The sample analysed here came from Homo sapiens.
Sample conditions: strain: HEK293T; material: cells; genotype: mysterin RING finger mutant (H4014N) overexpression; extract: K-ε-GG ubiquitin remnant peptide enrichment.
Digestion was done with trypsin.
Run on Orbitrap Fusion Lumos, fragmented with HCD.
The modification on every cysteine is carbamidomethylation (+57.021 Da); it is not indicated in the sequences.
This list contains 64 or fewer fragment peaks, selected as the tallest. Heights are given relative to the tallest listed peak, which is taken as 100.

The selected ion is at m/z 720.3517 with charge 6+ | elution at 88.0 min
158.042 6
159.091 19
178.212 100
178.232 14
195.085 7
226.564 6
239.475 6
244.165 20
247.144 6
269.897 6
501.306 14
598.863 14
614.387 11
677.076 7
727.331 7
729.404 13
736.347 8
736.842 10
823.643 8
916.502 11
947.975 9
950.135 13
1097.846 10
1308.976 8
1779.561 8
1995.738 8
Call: GHQK(gg)EGYGLSWNPNLSGHLLSASDDHTICLWDISAVPK
Confidence in the match: 60%
Next best: n/a
Neutral mass: 4316.067 Da
Identified fragments: 244.165 [y2]; 159.091 [immonium W]; 501.306 [y5]; 729.404 [y7]; 614.387 [y6]; 736.842 [b12^2 M+1]; 736.347 [b12^2]; 195.085 [b2]; 727.331 [b12-H2O^2]